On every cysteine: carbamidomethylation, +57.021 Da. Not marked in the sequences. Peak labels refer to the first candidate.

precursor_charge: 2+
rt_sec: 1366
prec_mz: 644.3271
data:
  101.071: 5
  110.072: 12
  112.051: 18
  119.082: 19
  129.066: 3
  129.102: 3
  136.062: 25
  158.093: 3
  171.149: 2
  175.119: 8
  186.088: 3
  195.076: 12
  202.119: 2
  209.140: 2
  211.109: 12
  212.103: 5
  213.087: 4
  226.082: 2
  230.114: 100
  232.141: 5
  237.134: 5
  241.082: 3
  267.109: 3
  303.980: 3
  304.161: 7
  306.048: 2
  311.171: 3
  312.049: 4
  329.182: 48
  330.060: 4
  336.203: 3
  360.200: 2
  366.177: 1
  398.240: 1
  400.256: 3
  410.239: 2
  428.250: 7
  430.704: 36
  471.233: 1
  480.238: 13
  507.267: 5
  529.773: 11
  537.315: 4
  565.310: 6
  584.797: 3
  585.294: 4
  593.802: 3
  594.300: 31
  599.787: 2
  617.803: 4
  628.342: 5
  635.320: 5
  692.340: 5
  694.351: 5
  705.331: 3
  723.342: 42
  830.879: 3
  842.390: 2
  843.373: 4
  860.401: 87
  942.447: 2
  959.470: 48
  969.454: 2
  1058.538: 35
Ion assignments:
  175.12 y1
  232.14 y2
  360.20 y3
  507.27 y4
  594.30 y5
  723.34 y6
  860.40 y7
  430.70 y7^2
  959.47 y8
  480.24 y8^2
  1058.54 y9
  529.77 y9^2
  593.80 y10^2
  230.11 b2
  329.18 b3
  428.25 b4
  565.31 b5
  694.35 b6
  158.09 y1-17
  705.33 y6-18
  842.39 y7-18
  843.37 y7-17
  942.45 y8-17
  471.23 y8-18^2
  584.80 y10-18^2
  585.29 y10-17^2
  212.10 b2-18
  213.09 b2-17
  311.17 b3-18
  410.24 b4-18
  202.12 a2
  400.26 a4
  537.32 a5
  635.32 prec-18^2
  186.09 int. QG
  209.14 int. VH-28
  237.13 int. VH
  267.11 int. HE
  336.20 int. VVH
  366.18 int. VHE
  101.07 Q immonium
  110.07 H immonium
First choice: TQVVHESFQGR
Assignment confidence: 0.99
Mods: none; Chemical formula: C55H86N18O18; Theoretical neutral mass: 1286.6367 Da; Matched intensity: 80%; Cleavages seen: 10 of 10; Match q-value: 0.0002; Protein match: Myelin-associated glycoprotein (Mag, P20917); Position in protein: 78-88; Protein's organism: Mus musculus; Order not fixed by the main ion series: none

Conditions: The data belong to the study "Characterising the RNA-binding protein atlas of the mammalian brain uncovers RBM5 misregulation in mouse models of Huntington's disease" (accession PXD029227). Organism: Mus musculus. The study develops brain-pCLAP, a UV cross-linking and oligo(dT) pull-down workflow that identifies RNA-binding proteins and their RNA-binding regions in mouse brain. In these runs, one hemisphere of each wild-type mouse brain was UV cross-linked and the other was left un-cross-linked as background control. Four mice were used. Conditions of this sample: material: brain hemisphere dissociated cells; genotype: wild type (R6/2 littermate); treatment: not cross-linked; extract: oligo(dT) pull-down of RNA-bound peptides; method: Q Exactive HF, C18 nanoLC, DDA. Enzyme used for proteolysis: trypsin. MS/MS fragmentation: HCD.